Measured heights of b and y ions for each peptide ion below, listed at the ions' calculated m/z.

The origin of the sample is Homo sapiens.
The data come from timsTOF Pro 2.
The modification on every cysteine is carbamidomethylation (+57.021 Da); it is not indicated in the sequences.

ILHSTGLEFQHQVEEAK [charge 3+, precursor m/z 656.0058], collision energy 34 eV
218.150;0.129 "y2",
347.193;0.527 "y3",
364.234;0.828 "b3",
420.714;0.462 "y7++",
426.235;0.656 "b8++",
451.266;0.269 "b4",
476.235;0.430 "y4",
558.278;0.570 "y9++",
575.304;0.602 "y5",
609.336;0.409 "b6",
622.799;1.000 "y10++",
632.328;0.129 "b11++",
679.341;0.452 "y11++",
703.362;0.624 "y6",
707.852;0.484 "y12++",
722.420;0.226 "b7",
745.891;0.581 "b13++",
758.376;0.301 "y13++",
801.892;0.226 "y14++",
840.421;0.108 "y7",
851.462;0.344 "b8",
870.421;0.441 "y15++",
874.934;0.258 "b15++",
926.963;0.624 "y16++",
998.531;0.237 "b9",
1115.548;0.118 "y9",
1126.589;0.108 "b10"

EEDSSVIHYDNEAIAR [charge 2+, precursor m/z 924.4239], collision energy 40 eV
430.277;0.964 "y4",
461.151;1.000 "b4",
548.183;0.200 "b5",
647.252;0.727 "b6",
760.336;0.455 "b7",
788.390;0.218 "y7",
897.395;0.182 "b8",
951.453;0.455 "y8",
1088.512;0.473 "y9",
1201.596;0.455 "y10"

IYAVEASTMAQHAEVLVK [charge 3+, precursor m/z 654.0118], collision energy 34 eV
246.181;0.762 "y2",
277.155;0.774 "b2",
348.192;0.667 "b3",
359.265;0.310 "y3",
458.334;0.381 "y4",
462.269;0.595 "y8++",
497.788;0.655 "y9++",
563.308;0.548 "y10++",
576.303;0.310 "b5",
587.376;0.619 "y5",
613.832;0.667 "y11++",
647.340;0.381 "b6",
657.348;0.690 "y12++",
658.413;0.452 "y6",
692.866;1.000 "y13++",
757.388;0.679 "y14++",
795.472;0.286 "y7",
806.922;0.690 "y15++",
842.440;0.571 "y16++",
923.531;0.262 "y8",
923.972;0.607 "y17++",
994.568;0.298 "y9",
1125.609;0.119 "y10",
1226.656;0.250 "y11"

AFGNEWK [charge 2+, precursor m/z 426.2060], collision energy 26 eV
333.192;0.262 "y2",
462.235;0.070 "y3",
576.278;0.101 "y4",
633.299;1.000 "y5",
705.299;0.093 "b6",
780.367;0.232 "y6"

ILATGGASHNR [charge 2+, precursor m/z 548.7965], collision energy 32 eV
227.175;0.646 "b2",
289.162;0.248 "y2",
298.213;0.460 "b3",
399.260;0.097 "b4",
426.221;0.212 "y3",
513.253;0.212 "y4",
584.290;0.106 "y5",
641.311;0.319 "y6",
698.333;0.858 "y7",
799.381;0.690 "y8",
870.418;1.000 "y9",
983.502;0.248 "y10"

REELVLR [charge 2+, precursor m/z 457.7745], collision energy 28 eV
288.203;0.505 "y2",
387.271;0.667 "y3",
415.194;0.527 "b3",
500.355;0.871 "y4",
528.278;0.753 "b4",
627.346;1.000 "b5",
629.398;0.333 "y5",
740.430;0.817 "b6",
758.441;0.430 "y6"

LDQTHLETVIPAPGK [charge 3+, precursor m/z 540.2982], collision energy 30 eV
204.134;0.185 "y2",
229.118;0.251 "b2",
235.142;0.256 "y5++",
301.187;1.000 "y3",
357.177;0.062 "b3",
372.224;0.185 "y4",
419.209;0.231 "b7++",
456.263;0.051 "y9++",
458.225;0.108 "b4",
469.277;0.687 "y5",
469.733;0.472 "b8++",
519.267;0.154 "b9++",
581.335;0.277 "y11++",
582.361;0.436 "y6",
595.283;0.318 "b5",
624.335;0.215 "b11++",
631.859;0.154 "y12++",
681.429;0.267 "y7",
695.888;0.149 "y13++",
708.367;0.261 "b6",
708.380;0.246 "b13++",
753.402;0.426 "y14++",
782.477;0.051 "y8",
837.410;0.236 "b7",
911.520;0.051 "y9",
938.458;0.174 "b8",
1024.604;0.062 "y10",
1037.526;0.200 "b9",
1262.710;0.056 "y12"

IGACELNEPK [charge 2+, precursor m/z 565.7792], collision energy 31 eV
242.150;0.531 "b3",
373.208;0.481 "y3",
402.181;0.321 "b4",
487.251;0.457 "y4",
531.223;0.494 "b5",
600.335;1.000 "y5",
644.307;0.667 "b6",
729.378;0.407 "y6",
758.350;0.148 "b7",
887.393;0.271 "b8",
889.408;0.148 "y7",
960.445;0.617 "y8",
984.445;0.136 "b9",
1017.467;0.568 "y9"

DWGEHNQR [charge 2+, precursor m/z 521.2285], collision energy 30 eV
302.114;0.289 "b2",
303.178;0.445 "y2",
359.135;0.324 "b3",
417.220;0.462 "y3",
488.178;0.202 "b4",
554.279;0.867 "y4",
625.237;0.179 "b5",
683.322;0.318 "y5",
740.343;1.000 "y6",
926.423;0.058 "y7"

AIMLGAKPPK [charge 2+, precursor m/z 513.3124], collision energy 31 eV
244.166;0.373 "y2",
316.169;0.413 "b3",
341.218;0.894 "y3",
469.313;0.507 "y4",
540.350;0.387 "y5",
597.372;0.667 "y6",
710.456;1.000 "y7",
782.459;0.320 "b8",
841.496;0.907 "y8"

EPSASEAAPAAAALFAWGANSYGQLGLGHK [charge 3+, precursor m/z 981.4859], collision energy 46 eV
341.193;1.000 "y3",
385.172;0.114 "b4",
454.277;0.261 "y4",
472.204;0.375 "b5",
511.299;0.500 "y5",
601.246;0.273 "b6",
651.333;0.284 "y13++",
672.284;0.330 "b7",
743.321;0.932 "b8",
744.373;0.682 "y14++",
809.463;0.114 "y8",
840.373;0.227 "b9",
853.426;0.295 "y16++",
972.526;0.523 "y9",
982.448;0.364 "b11",
1100.568;0.443 "y22++",
1136.087;0.125 "y23++",
1236.127;0.125 "y25++",
1237.606;0.114 "b14",
1487.739;0.114 "y14"